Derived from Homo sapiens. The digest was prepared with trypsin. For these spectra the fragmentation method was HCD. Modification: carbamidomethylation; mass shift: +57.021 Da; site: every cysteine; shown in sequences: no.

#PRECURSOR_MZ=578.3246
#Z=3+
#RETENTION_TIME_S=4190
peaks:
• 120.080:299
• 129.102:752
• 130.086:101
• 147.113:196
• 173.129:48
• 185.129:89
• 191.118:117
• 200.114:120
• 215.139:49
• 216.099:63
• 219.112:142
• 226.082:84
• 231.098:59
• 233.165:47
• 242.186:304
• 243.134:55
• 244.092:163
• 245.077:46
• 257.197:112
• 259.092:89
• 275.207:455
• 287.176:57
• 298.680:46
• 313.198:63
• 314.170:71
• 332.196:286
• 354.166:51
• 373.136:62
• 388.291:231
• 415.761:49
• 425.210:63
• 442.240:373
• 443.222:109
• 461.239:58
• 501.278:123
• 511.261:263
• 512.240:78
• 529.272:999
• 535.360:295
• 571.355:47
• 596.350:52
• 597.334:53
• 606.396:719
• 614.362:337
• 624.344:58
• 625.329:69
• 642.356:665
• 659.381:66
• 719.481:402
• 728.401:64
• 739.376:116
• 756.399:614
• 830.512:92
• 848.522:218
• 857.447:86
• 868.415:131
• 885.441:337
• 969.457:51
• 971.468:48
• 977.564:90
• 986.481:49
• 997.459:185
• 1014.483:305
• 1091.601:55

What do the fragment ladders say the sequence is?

Neutral precursor mass: 1731.952 Da, from m/z 578.3246 at charge 3+.

y ladder as read from the C-terminus, with water plus a proton (19.018) as the base:
y1 147.113: +128.095 = K
y2 275.207: +128.094 = K
y3 388.291: +113.084 = L/I
y4 535.360: +147.069 = F
y5 606.396: +71.036 = A
y6 719.481: +113.085 = L/I
y7 848.522: +129.041 = E
y8 977.564: +129.042 = E
y9 1091.601: +114.037 = N
From the final y ion to the full peptide (MH+): 641.36 = a stretch of undetermined residues

Reading from the N-terminal end, the b series starts at a proton (1.007):
b(n) 200.114: +199.107 = possibly A + Q
b(n) 313.198: +113.084 = L/I
b(n) 442.240: +129.042 = E
b(n) 529.272: +87.032 = S
b(n) 642.356: +113.084 = L/I
b(n) 756.399: +114.043 = N
b(n) 885.441: +129.042 = E
b(n) 1014.483: +129.042 = E

These singly charged ions give only part of the sequence: [199.107 Da]LESLNEELAFLKK. L is written for L/I.

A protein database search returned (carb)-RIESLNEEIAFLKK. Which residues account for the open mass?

199.107 Da is (carb)-R, whose residues add up to 199.107.
Whole peptide: calculated 1731.952 Da, measured 1731.952.

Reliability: 0.99
Fragment matches:
147.113  y1
275.207  y2
388.291  y3
535.360  y4
606.396  y5
719.481  y6
848.522  y7
977.564  y8
1091.601  y9
200.114  b1
313.198  b2
442.240  b3
529.272  b4
642.356  b5
756.399  b6
885.441  b7
443.222  b7 2+
1014.483  b8
129.102  y1-H2O
130.086  y1-NH3
257.197  y2-H2O
830.512  y7-H2O
415.761  y7-H2O 2+
425.210  b3-NH3
511.261  b4-H2O
512.240  b4-NH3
624.344  b5-H2O
625.329  b5-NH3
739.376  b6-NH3
868.415  b7-NH3
997.459  b8-NH3
501.278  a4
614.362  a5
728.401  a6
857.447  a7
185.129  internal IA
191.118  internal AF-CO
215.139  internal IE-CO
216.099  internal NE-CO
219.112  internal AF
226.082  internal NE-H2O
231.098  internal EE-CO
242.186  internal LK
243.134  internal IE
244.092  internal NE
259.092  internal EE
314.170  internal EIA
332.196  internal IAF
373.136  internal NEE
461.239  internal EIAF
120.080  immonium F